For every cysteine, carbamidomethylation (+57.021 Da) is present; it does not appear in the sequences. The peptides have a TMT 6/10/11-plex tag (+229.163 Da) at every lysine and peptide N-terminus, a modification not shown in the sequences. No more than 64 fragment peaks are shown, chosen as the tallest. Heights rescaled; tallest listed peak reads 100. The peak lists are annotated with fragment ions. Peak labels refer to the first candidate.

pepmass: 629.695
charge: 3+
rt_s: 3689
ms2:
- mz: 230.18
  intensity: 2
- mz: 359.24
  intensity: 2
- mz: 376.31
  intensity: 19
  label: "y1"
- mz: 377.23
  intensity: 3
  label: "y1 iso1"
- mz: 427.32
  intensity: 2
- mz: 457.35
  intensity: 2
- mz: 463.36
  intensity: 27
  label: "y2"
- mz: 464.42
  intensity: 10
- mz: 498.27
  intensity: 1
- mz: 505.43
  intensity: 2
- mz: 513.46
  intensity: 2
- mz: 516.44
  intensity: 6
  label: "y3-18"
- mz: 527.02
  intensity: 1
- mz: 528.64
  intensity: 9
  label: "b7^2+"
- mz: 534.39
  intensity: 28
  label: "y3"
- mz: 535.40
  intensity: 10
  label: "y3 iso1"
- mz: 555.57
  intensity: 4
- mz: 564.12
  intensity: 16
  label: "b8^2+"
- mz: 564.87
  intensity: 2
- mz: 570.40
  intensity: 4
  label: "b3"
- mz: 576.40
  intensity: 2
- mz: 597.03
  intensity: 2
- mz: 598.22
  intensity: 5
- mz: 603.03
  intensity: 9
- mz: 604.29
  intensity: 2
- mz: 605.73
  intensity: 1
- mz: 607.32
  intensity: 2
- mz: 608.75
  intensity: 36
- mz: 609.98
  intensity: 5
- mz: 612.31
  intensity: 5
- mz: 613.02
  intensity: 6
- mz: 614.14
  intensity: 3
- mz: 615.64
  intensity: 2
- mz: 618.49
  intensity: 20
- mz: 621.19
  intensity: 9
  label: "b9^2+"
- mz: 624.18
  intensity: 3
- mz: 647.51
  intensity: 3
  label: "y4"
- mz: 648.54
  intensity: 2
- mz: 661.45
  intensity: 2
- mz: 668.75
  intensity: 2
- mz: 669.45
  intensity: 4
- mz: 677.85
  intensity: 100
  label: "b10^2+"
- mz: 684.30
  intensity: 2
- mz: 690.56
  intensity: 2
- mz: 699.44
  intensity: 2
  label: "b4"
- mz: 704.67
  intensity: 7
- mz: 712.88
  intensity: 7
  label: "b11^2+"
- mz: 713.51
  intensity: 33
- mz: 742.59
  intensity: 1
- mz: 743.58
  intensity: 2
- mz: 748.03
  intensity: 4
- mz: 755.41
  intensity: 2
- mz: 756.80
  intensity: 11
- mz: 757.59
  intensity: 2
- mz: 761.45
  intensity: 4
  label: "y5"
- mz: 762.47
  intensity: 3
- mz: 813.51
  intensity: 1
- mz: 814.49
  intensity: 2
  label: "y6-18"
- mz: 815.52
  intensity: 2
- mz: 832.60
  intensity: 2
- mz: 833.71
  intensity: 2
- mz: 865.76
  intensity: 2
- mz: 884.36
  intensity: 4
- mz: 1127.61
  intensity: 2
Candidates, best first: {"QVLENNQANLASK": 0.99}
Mods: only the fixed ones; Chemical formula: C75[13C]8H141N21[15N]2O26; Calculated monoisotopic mass: 1886.0627 Da; Intensity explained: 53%; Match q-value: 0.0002; Organism: Homo sapiens

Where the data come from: Sample organism: Homo sapiens. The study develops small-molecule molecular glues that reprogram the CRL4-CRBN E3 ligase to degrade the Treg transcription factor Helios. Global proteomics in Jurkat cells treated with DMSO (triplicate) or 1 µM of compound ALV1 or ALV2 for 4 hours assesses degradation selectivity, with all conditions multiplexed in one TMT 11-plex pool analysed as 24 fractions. The sample: run type: fraction series; strain: Jurkat; material: cells; health: T-cell acute lymphoblastic leukemia cell line; time: 4 hours; tmt channels: vehicle (DMSO) x3, ALV1 1 µM, ALV2 1 µM; fraction: 24. Protease for the digest: trypsin. MS2 spectra: CID, acquired on Orbitrap Fusion Lumos. Expect fragment mass errors of up to 0.5 m/z.